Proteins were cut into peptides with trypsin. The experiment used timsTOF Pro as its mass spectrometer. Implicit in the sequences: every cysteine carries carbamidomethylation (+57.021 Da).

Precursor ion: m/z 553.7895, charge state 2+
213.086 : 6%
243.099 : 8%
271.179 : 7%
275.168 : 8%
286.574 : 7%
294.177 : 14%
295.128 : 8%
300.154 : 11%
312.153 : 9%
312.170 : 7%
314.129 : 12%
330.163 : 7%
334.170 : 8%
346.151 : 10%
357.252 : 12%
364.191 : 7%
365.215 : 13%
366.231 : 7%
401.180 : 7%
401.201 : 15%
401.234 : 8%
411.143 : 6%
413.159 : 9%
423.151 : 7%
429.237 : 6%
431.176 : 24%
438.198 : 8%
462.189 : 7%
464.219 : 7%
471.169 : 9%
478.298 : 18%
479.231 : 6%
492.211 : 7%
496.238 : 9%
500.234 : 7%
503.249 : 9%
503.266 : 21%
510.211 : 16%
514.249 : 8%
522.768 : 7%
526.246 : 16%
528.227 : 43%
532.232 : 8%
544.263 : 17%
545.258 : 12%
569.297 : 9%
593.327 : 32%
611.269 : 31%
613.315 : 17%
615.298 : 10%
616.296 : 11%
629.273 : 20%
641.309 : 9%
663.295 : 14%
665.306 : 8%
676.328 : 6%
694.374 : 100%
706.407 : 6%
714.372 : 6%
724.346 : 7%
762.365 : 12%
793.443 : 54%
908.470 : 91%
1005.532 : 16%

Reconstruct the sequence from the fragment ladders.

The 2+ precursor ion, m/z 553.7895, has neutral mass 1105.564 Da.

Beginning at water plus a proton (19.018), read the y ions from the C-terminus:
y2 294.177: +275.159 = possibly F + K
y3 365.215: +71.038 = A
y4 478.298: +113.083 = L/I
y5 593.327: +115.029 = D
y6 694.374: +101.047 = T
y7 793.443: +99.069 = V
y8 908.470: +115.027 = D
y9 1005.532: +97.062 = P
Beyond the last y ion, up to the whole peptide (MH+): 101.04 = T

b-ion series, N-terminus onward, starting at 1.007 (a proton):
b ion 314.129: +313.122 = residues not identified by this step
b ion 514.249: +200.120 = possibly L/I + S, or T + V
b ion 629.273: +115.024 = D

Together the steps give TPDVTDLA{275.159}, with each open stretch written as its mass. Any L could be I.

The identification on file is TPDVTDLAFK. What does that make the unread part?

275.159: FK, 275.163 by calculation
The peptide's calculated mass is 1105.566 Da.

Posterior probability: 99%
Identified fragments: 694.374 (y6), 908.470 (y8), 793.443 (y7), 528.227 (internal-PDVTD), 593.327 (y5), 611.269 (b6-18), 431.176 (internal-DVTD), 503.266 (y9^2), 629.273 (b6), 478.298 (y4), 1005.532 (y9), 401.201 (internal-TDLA), 294.177 (y2), 365.215 (y3), 314.129 (b3), 300.154 (internal-DLA), 496.238 (b5-18), 312.153 (internal-PDV), 641.309 (internal-PDVTDL), 514.249 (b5), 724.346 (b7-18), 330.163 (internal-TDL), 213.086 (internal-PD)